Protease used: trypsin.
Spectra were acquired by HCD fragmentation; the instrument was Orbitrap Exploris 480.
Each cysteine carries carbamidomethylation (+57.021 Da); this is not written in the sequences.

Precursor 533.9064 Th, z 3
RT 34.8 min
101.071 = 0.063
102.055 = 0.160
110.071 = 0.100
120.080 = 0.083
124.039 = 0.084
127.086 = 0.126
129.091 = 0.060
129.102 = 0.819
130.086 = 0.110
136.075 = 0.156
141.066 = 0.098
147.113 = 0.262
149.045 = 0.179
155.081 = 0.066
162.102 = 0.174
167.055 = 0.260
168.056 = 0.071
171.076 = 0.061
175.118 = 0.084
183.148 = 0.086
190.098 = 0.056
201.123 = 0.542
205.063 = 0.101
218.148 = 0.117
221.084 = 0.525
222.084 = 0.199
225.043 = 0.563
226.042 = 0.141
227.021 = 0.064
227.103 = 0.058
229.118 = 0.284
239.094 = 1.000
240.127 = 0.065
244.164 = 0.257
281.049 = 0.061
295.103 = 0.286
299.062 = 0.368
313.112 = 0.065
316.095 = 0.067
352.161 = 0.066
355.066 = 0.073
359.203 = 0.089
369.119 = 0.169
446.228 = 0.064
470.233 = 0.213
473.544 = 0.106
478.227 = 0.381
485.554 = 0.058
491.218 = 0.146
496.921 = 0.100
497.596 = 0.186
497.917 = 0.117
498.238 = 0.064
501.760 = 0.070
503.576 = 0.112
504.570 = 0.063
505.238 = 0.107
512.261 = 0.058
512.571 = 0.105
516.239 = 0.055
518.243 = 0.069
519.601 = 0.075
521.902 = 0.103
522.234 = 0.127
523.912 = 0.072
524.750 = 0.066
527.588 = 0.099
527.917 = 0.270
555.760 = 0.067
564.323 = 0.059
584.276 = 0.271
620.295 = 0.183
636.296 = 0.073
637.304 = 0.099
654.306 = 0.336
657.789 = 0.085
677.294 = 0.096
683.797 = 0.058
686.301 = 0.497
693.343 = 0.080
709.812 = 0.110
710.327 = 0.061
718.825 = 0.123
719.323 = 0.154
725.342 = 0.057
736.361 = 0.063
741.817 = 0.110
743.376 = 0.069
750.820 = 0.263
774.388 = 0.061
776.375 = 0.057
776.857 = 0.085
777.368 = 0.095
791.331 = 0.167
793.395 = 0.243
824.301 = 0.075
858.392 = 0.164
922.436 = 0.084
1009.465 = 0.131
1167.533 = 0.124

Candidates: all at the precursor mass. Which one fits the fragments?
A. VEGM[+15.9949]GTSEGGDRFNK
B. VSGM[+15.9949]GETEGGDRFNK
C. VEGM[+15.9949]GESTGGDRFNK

Choice A, VEGM[+15.9949]GTSEGGDRFNK. b and y ions matched: 13 for A, 6 for B and 11 for C.

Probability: 0.99
Ion assignments: imm(E) = 102.055 | imm(F) = 120.080 | y1-H2O = 129.102 | y1-NH3 = 130.086 | y1 = 147.113 | a2 = 201.123 | b2 = 229.118 | y9 2+ = 505.238 | precursor-CH4SO 3+ = 512.571 | y10 2+ = 555.760 | y4 = 564.323 | y11 2+ = 584.276 | y12 2+ = 657.789 | y13-H2O 2+ = 677.294 | y13 2+ = 686.301 | y14-CH4SO 2+ = 718.825 | y14-CH4SO 2+ isotope = 719.323 | y14-H2O 2+ = 741.817 | y14 2+ = 750.820 | y7-NH3 = 776.375 | y7 = 793.395 | y8 = 922.436 | y9 = 1009.465 | y11 = 1167.533